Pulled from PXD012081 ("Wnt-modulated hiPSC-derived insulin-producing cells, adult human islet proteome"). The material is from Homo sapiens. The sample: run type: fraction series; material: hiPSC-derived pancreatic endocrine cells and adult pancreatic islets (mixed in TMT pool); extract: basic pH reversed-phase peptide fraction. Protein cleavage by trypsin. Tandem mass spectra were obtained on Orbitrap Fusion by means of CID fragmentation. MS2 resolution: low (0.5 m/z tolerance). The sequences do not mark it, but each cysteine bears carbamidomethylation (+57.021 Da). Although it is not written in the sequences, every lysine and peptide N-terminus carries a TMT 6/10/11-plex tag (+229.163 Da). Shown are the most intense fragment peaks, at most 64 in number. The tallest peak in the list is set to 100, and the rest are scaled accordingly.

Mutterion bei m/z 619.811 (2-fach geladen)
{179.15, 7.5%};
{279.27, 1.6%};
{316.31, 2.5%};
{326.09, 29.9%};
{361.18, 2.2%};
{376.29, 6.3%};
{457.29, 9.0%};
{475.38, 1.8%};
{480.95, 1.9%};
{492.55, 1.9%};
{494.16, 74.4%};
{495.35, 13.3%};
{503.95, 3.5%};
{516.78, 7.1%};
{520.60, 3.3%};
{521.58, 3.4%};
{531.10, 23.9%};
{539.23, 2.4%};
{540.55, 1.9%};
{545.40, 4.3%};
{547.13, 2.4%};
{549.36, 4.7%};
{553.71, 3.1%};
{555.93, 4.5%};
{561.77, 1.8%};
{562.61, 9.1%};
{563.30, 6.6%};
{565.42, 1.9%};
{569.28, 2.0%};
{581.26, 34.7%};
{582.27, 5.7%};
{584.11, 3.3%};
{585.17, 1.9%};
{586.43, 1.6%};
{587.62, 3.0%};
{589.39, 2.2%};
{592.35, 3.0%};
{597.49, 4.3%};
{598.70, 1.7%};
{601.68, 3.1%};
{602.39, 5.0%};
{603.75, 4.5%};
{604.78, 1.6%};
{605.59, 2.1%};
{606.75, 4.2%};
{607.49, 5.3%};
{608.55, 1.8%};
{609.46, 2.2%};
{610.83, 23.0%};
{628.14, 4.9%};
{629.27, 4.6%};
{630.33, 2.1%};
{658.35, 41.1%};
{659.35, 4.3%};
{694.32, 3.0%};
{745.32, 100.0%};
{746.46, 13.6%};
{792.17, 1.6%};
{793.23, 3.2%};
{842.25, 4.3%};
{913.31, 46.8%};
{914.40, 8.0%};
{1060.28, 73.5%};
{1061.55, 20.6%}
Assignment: EWISPAFC
Match confidence: near certain, 98%
Modified residues: only the fixed ones | Molecular formula: C55[13C]4H84N11[15N]O15S | Matched intensity: 72% | Backbone bonds with an ion: 6 of 7 | Observed mass: 1237.607 Da | Termini: one end was not made by the enzyme
Fragment annotation: y1 179.15; y2 326.09; y4 494.16; y5 581.26; y6 694.32; b2 545.40; b3 658.35; b4 745.32; b5 842.25; b6 913.31; b7 1060.28; y5-H2O 563.30; precursor-H2O(2+) 610.83; y4 isotope 495.35; y5 isotope 582.27; b3 isotope 659.35; b4 isotope 746.46; b6 isotope 914.40